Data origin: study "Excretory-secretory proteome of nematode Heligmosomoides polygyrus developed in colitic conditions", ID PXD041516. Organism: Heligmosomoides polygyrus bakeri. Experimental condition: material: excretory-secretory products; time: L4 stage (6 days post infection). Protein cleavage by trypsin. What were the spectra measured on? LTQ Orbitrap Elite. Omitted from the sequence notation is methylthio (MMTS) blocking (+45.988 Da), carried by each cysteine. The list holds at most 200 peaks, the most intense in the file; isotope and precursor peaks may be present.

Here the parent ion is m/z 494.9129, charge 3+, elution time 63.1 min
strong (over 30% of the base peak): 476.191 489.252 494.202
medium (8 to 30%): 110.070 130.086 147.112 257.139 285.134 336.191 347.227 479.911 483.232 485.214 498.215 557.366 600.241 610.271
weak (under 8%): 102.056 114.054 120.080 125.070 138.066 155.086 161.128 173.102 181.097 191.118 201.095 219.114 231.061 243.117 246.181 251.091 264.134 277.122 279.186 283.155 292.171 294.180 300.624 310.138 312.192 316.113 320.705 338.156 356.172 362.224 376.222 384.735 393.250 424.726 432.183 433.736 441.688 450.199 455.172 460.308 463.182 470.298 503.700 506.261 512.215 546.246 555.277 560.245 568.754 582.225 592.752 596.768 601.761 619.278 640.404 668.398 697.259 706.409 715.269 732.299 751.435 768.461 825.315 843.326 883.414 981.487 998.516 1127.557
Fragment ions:
- y1 +K, 147.112
- y2 +V, 246.181
- y3 +T, 347.227
- y4 +L, 460.308
- y5 +P, 557.366
- y5 2+, 279.186
- y6 +T[-18.0106], 640.404
- y6 2+, 320.705
- y7 +Q, 768.461
- y7 2+, 384.735
- y9 +DD, 998.516
- y10 +E, 1127.557
- b2 +HF, 285.134
- b3 +A, 356.172
- b4 +E, 485.214
- b5 +D, 600.241
- b5 2+, 300.624
- b6 +D, 715.269
- b7 +Q, 843.326
- b9 2+ +T[-18.0106]P, 512.215
- b10 2+ +L, 568.754
- b11 2+ +T, 619.278
- y1-NH3, 130.086
- y6-NH3 2+, 312.192
- y7-NH3, 751.435
- y7-NH3 2+, 376.222
- y8-NH3 2+, 433.736
- y9-NH3, 981.487
- y10-H2O 2+, 555.277
- b5-H2O, 582.225
- b6-H2O, 697.259
- b7-H2O, 825.315
- b8-NH3 2+, 455.172
- b9-NH3 2+, 503.700
- b10-NH3 2+, 560.245
- b11-H2O 2+, 610.271
- a2, 257.139
- int. T[-18.0106]P, 181.097
- int. FA-CO, 191.118
- int. FA, 219.114
- int. DD, 231.061
- int. T[-18.0106]PL, 294.180
- int. AED, 316.113
- int. FAED, 463.182
- imm. E, 102.056
- imm. H, 110.070
- imm. F, 120.080
Best candidate: HFAEDDQT[-18.0106]PLTVK (prob. 0.90)
PTMs: dehydration on T8 | Calculated monoisotopic mass: 1481.7151 Da | Mass error: +1.2 ppm | Explained intensity: 48% | Bond coverage: 11 of 12 | Neutral mass: 1481.717 Da